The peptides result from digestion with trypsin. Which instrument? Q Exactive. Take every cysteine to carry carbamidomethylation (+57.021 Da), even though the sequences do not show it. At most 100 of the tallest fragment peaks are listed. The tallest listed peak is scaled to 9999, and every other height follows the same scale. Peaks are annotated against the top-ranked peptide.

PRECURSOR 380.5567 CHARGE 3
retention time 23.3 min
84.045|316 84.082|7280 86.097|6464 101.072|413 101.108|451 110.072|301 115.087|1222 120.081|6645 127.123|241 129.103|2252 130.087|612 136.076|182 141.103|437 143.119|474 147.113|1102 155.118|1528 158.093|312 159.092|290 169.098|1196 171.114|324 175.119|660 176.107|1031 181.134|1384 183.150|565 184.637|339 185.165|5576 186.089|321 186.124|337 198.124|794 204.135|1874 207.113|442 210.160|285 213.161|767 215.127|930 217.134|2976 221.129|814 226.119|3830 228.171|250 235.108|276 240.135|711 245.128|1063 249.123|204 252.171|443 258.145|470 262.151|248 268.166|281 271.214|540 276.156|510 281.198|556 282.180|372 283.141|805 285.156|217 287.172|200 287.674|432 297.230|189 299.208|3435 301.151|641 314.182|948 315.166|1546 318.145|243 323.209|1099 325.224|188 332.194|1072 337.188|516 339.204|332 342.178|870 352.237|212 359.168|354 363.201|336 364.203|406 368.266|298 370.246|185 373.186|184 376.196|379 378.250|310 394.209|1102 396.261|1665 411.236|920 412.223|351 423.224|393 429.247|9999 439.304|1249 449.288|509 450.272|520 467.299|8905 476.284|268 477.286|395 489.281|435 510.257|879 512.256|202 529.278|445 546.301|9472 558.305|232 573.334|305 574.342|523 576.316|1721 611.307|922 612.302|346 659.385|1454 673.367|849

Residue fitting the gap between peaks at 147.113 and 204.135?
For a gap of 57.022, the match is glycine (G), with residue mass 57.021.

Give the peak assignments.
Imm-Q-17 84.045, Imm-K-17 84.082, Imm-Q 101.072, a1 101.108, Imm-F 120.081, y1-18 129.103, y1-17 130.087, b3-18^2+ 141.103, y1 147.113, y2-18 186.124, y2 204.135, b2-18 210.160, y4^2+ 215.127, b2 228.171, int(APA) 240.135, int(VAP) 268.166, a3 271.214, b3-18 281.198, b3-17 282.180, int(PQG) 283.141, b3 299.208, y3-18 314.182, y3-17 315.166, y3 332.194, y6^2+ 337.188, int(VAPA) 339.204, a4 368.266, int(FPQ) 373.186, b4-18 378.250, b4 396.261, y4-18 411.236, y4-17 412.223, y4 429.247, a5 439.304, b5-18 449.288, b5-17 450.272, b5 467.299, y5 576.316, y6 673.367

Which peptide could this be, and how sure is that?
1. KVAPAPFPQGK (0.99)

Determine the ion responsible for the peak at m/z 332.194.
m/z 332.194 represents y3, namely the last 3 residues (QGK), charge 1+.

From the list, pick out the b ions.
b2, b3, b4 and b5.